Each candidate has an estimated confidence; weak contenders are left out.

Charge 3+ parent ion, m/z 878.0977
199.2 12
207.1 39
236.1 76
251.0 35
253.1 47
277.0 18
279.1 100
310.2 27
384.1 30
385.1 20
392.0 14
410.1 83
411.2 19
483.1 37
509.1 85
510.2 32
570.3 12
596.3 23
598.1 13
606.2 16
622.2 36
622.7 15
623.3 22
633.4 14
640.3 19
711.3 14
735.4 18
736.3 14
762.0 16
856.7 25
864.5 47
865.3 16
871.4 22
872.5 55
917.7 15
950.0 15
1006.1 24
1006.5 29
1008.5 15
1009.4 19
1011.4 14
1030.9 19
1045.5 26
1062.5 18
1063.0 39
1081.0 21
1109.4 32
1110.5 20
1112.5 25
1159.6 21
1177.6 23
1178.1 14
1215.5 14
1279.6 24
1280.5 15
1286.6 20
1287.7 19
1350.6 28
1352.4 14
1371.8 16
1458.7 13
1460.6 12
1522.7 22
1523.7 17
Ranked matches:
1. (+26)-DHMVLLEFVTAAGITHGM(ox)DELYK - 0.65
Measured neutral mass: 2631.271 Da
Fragment assignments:
- 310.2: y2
- 871.4: y7
- 1008.5: y8
- 1109.4: y9
- 1279.6: y11
- 640.3: y11++
- 1350.6: y12
- 711.3: y13++
- 1522.7: y14
- 762.0: y14++
- 1006.1: y18++
- 1063.0: y19++
- 1112.5: y20++
- 1177.6: y21++
- 279.1: b2
- 410.1: b3
- 509.1: b4
- 622.2: b5
- 735.4: b6
- 864.5: b7
- 1011.4: b8
- 606.2: b10++
- 251.0: a2
- 411.2: b3 isotope
- 510.2: b4 isotope
- 865.3: b7 isotope
- 1280.5: y11 isotope

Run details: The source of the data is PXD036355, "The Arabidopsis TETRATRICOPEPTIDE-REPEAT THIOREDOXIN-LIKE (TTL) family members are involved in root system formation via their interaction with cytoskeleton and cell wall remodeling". The sample was sourced from Arabidopsis thaliana. The study examines how TTL3 and related TTL family members in Arabidopsis control lateral root formation, brassinosteroid response and cell wall properties. For proteomics, TTL3-GFP complexes were immunoprecipitated from seedlings and compared with free GFP controls to identify interacting proteins. Sample conditions: material: seedlings (2-week-old); extract: anti-GFP immunoprecipitate. Proteins were digested with trypsin. Note that the instrument was Orbitrap Fusion. Fragment masses are of low resolution, good to about 0.5 m/z.